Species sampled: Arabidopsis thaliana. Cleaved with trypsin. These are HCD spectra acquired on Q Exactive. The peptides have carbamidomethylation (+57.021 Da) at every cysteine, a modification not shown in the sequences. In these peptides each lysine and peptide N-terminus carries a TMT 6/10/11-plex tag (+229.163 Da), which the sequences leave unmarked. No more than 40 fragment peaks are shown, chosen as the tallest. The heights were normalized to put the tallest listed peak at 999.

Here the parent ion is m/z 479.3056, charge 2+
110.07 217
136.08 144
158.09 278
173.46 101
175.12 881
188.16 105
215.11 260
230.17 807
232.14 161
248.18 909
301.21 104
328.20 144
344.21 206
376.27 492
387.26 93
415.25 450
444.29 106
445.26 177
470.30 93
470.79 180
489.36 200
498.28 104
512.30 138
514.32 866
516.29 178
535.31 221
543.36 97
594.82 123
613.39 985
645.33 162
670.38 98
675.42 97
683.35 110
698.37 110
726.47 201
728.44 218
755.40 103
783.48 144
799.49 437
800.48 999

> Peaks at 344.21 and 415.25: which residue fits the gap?
The gap equals 71.04 and corresponds to alanine (A), which has a residue mass of 71.04.

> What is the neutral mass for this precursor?
It comes to 956.597 Da, via (m/z − 1.00728) × 2.

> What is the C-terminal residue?
The residue is arginine (R).

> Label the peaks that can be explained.
175.12 -> y1 +R, 232.14 -> y2 +G, 444.29 -> y4 +VI, 543.36 -> y5 +V, 344.21 -> b1 +N, 415.25 -> b2 +A, 514.32 -> b3 +V, 613.39 -> b4 +V, 726.47 -> b5 +I, 158.09 -> y1-NH3, 215.11 -> y2-NH3, 328.20 -> y3-NH3, 387.26 -> a2, 470.30 -> prec-H2O++, 470.79 -> prec-NH3++, 230.17 -> whole tag

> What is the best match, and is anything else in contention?
NAVVIGR (0.99)

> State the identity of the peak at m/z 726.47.
The signal at m/z 726.47 is annotated b5: the first 5 residues (NAVVI), charge 1+.

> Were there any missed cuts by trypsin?
Missed cleavages: none.

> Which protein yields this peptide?
Bifunctional protein FolD 1, mitochondrial (FOLD1, A2RVV7), residues 223 to 229 (other genes whose proteins hold it: 4).

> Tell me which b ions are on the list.
b1, b2, b3, b4 and b5.